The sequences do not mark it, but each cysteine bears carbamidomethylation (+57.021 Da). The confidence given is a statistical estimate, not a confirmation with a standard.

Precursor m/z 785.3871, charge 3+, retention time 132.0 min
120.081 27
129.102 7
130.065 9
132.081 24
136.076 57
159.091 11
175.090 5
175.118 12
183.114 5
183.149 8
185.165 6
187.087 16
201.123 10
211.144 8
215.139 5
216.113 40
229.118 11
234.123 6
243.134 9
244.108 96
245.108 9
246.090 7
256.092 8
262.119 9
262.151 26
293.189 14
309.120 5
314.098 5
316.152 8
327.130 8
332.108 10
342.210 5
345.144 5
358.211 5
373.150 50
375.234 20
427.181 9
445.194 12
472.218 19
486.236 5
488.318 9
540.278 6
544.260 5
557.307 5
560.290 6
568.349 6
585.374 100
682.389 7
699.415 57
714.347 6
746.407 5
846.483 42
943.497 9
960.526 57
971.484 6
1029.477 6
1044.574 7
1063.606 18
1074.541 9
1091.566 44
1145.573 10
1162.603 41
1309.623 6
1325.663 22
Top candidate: GWEVLESDLYAMNFNPIISR (99%)
From protein: NAD(P)H dehydrogenase [quinone] 1 (Nqo1, Q64669)
Protein positions: 34-53
Species: Mus musculus
Order not shown by the fragments: G1-W2, L5-E6, S7-L9
Fragment assignments: F immonium at 120.081, Y immonium at 136.076, W immonium at 159.091, y1 at 175.118, IS-H2O internal at 183.114, PI-CO internal at 183.149, IS internal at 201.123, PI internal at 211.144, LE-CO internal at 215.139, a2 at 216.113, EV internal at 229.118, NF-CO internal at 234.123, LE internal at 243.134, b2 at 244.108, MN internal at 246.090, NF internal at 262.119, y2 at 262.151, y5^2+ at 293.189, ESD-H2O internal at 314.098, SDL internal at 316.152, ESD internal at 332.108, y3-NH3 at 358.211, b3 at 373.150, y3 at 375.234, LESD internal at 445.194, b4 at 472.218, y4 at 488.318, y5-NH3 at 568.349, y5 at 585.374, y6-NH3 at 682.389, y6 at 699.415, b6 at 714.347, y7 at 846.483, y8-NH3 at 943.497, y8 at 960.526, y9-NH3 at 1074.541, y9 at 1091.566, y10-NH3 at 1145.573, y10 at 1162.603, y11 at 1325.663

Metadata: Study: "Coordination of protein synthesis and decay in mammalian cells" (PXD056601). The analysed material came from Mus musculus. Proteolytic enzyme: trypsin. Which instrument and fragmentation? Orbitrap Exploris 480 and HCD.